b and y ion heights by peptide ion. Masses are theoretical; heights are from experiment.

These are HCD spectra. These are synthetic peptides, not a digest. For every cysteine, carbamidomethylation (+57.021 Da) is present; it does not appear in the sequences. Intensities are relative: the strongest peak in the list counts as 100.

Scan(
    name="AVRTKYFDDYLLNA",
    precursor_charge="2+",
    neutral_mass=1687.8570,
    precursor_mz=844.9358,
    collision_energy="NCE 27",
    peak_mz=np.array([204.098, 317.182, 327.214, 428.262, 430.266, 491.261, 548.775, 556.357, 630.306, 686.848, 719.420, 743.390, 800.412, 809.417, 866.488, 981.515, 1096.542, 1259.605, 1372.690, 1485.774]),
    y=np.array([28, 19, 9, 4, 4, 10, 13, 11, 39, 100, 11, 53, 30, 4, 12, 16, 22, 17, 27, 15]),
    annotation=["y2", "y3", "b3", "b4", "y4", "b8++", "b9++", "b5", "b10++", "b11++", "b6", "b12++", "b13++", "y13++", "b7", "b8", "b9", "b10", "b11", "b12"]
)

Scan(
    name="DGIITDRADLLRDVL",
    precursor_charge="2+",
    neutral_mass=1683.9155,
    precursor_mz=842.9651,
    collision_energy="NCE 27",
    peak_mz=np.array([286.140, 399.224, 502.298, 535.819, 670.370, 727.884, 756.941, 771.400, 777.418, 785.452, 914.531, 957.464, 1070.548, 1183.632]),
    y=np.array([7, 1, 1, 40, 9, 29, 1, 1, 7, 100, 2, 18, 2, 2]),
    annotation=["b3", "b4", "y4", "y9++", "b12++", "b13++", "y13++", "b7", "b14++", "y14++", "y8", "b9", "b10", "b11"]
)

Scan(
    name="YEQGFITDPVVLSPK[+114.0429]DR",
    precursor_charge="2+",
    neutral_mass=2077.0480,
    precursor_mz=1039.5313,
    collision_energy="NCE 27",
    peak_mz=np.array([175.119, 293.113, 421.172, 478.193, 562.825, 625.262, 629.337, 716.369, 727.404, 738.346, 800.938, 829.453, 839.393, 893.478, 928.521, 954.420, 1027.589, 1124.642, 1150.542, 1239.669, 1249.610, 1340.717, 1362.694, 1449.726, 1453.801, 1600.869, 1657.891]),
    y=np.array([3, 9, 8, 5, 2, 18, 25, 33, 1, 11, 1, 32, 4, 6, 19, 17, 3, 100, 4, 29, 5, 55, 4, 2, 24, 5, 7]),
    annotation=["y1", "b2", "b3", "b4", "y9++", "b5", "y4", "y5", "y12++", "b6", "y13++", "y6", "b7", "y15++", "y7", "b8", "y8", "y9", "b10", "y10", "b11", "y11", "b12", "b13", "y12", "y13", "y14"]
)

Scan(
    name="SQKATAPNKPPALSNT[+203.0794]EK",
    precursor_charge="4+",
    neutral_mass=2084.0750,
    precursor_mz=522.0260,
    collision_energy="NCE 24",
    peak_mz=np.array([147.113, 216.098, 294.161, 344.193, 374.208, 415.230, 463.756, 500.263, 512.283, 516.278, 587.315, 596.328, 624.002, 652.870, 684.367, 694.325, 749.891, 781.357, 798.410, 926.505]),
    y=np.array([6, 78, 7, 18, 5, 25, 50, 20, 43, 44, 100, 84, 7, 19, 27, 16, 30, 26, 20, 90]),
    annotation=["y1", "b2", "b6++", "b3", "b11+++", "b4", "b9++", "y12+++", "b10++", "b5", "b6", "b12++", "y16+++", "b13++", "b7", "y4", "y12++", "y5", "b8", "b9"]
)

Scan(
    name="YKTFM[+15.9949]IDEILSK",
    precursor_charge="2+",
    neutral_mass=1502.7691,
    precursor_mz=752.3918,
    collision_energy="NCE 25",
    peak_mz=np.array([147.113, 234.145, 292.166, 347.229, 393.213, 460.313, 522.739, 540.282, 556.289, 579.281, 589.356, 606.813, 670.860, 679.339, 687.317, 704.383, 800.401, 817.467, 915.428, 964.502, 1044.471, 1111.570, 1157.555, 1212.618, 1270.639, 1357.671]),
    y=np.array([12, 38, 84, 19, 20, 14, 2, 7, 1, 2, 18, 3, 30, 1, 4, 18, 8, 17, 13, 22, 9, 32, 17, 100, 20, 8]),
    annotation=["y1", "y2", "b2", "y3", "b3", "y4", "b8++", "b4", "y9++", "b9++", "y5", "y10++", "y11++", "b11++", "b5", "y6", "b6", "y7", "b7", "y8", "b8", "y9", "b9", "y10", "b10", "b11"]
)

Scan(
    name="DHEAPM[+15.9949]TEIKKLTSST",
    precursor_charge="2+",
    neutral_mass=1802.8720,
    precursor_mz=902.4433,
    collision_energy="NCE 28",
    peak_mz=np.array([207.098, 253.093, 382.136, 395.177, 453.173, 636.356, 648.816, 676.361, 697.261, 705.358, 711.879, 755.882, 764.451, 776.400, 799.398, 842.914, 844.930, 877.535, 927.351, 1040.435, 1107.626, 1168.530, 1351.714, 1422.751, 1551.793]),
    y=np.array([3, 65, 85, 3, 100, 15, 7, 10, 3, 21, 6, 25, 12, 15, 16, 24, 45, 9, 6, 9, 4, 5, 28, 12, 4]),
    annotation=["y2", "b2", "b3", "y4", "b4", "y6", "b11++", "y12++", "b6", "b12++", "y13++", "b13++", "y7", "y14++", "b14++", "b15++", "y15++", "y8", "b8", "b9", "y10", "b10", "y12", "y13", "y14"]
)

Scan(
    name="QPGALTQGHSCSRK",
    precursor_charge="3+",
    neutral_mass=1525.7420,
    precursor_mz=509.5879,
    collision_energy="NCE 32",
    peak_mz=np.array([147.113, 226.119, 303.214, 387.687, 390.246, 416.198, 480.227, 530.751, 550.277, 587.293, 622.812, 637.309, 651.323, 690.826, 699.849, 774.368, 831.389, 959.448, 1060.495]),
    y=np.array([1, 2, 1, 17, 3, 21, 22, 100, 16, 78, 6, 53, 70, 5, 6, 11, 36, 9, 6]),
    annotation=["y1", "b2", "y2", "y6++", "y3", "y7++", "y8++", "y9++", "y4", "y10++", "y11++", "y5", "y12++", "b13++", "y13++", "y6", "y7", "y8", "y9"]
)

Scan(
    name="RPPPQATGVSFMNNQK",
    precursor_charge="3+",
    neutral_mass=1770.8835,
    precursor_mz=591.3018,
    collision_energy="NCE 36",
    peak_mz=np.array([147.113, 176.111, 195.111, 224.637, 254.161, 275.171, 288.666, 324.185, 351.214, 374.709, 389.214, 391.187, 403.219, 452.754, 496.270, 503.257, 576.325, 634.298, 647.362, 748.410, 781.366, 805.432, 868.398, 904.500, 967.467, 991.532, 1024.488, 1125.536, 1196.573]),
    y=np.array([16, 2, 9, 3, 83, 9, 15, 14, 10, 7, 23, 3, 14, 10, 3, 47, 59, 70, 37, 18, 38, 100, 86, 15, 7, 8, 14, 3, 2]),
    annotation=["y1", "b3++", "y3++", "b4++", "b2", "y2", "b5++", "b6++", "b3", "b7++", "y3", "y6++", "b8++", "b9++", "b10++", "y4", "b5", "y5", "b6", "b7", "y6", "b8", "y7", "b9", "y8", "b10", "y9", "y10", "y11"]
)

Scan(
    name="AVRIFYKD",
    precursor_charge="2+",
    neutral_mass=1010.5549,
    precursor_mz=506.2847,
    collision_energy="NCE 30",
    peak_mz=np.array([134.045, 171.113, 262.140, 327.214, 425.203, 439.766, 440.298, 470.766, 587.366, 685.356, 750.430, 841.457, 878.525]),
    y=np.array([13, 5, 22, 7, 5, 4, 6, 2, 39, 4, 100, 5, 3]),
    annotation=["y1", "b2", "y2", "b3", "y3", "b7++", "b4", "y7++", "b5", "y5", "b6", "y6", "b7"]
)

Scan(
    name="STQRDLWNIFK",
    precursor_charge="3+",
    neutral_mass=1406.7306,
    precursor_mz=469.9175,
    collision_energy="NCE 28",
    peak_mz=np.array([147.113, 189.087, 237.127, 261.158, 294.181, 294.640, 351.182, 354.197, 407.265, 444.222, 473.247, 501.244, 521.308, 546.303, 588.274, 610.333, 660.857, 701.358, 707.388, 820.472, 887.437, 935.499, 1001.480]),
    y=np.array([16, 17, 1, 1, 40, 5, 2, 2, 13, 4, 2, 6, 44, 12, 25, 100, 40, 39, 33, 4, 5, 2, 8]),
    annotation=["y1", "b2", "b4++", "y4++", "y2", "b5++", "b6++", "y5++", "y3", "b7++", "b4", "b8++", "y4", "y8++", "b5", "y9++", "y10++", "b6", "y5", "y6", "b7", "y7", "b8"]
)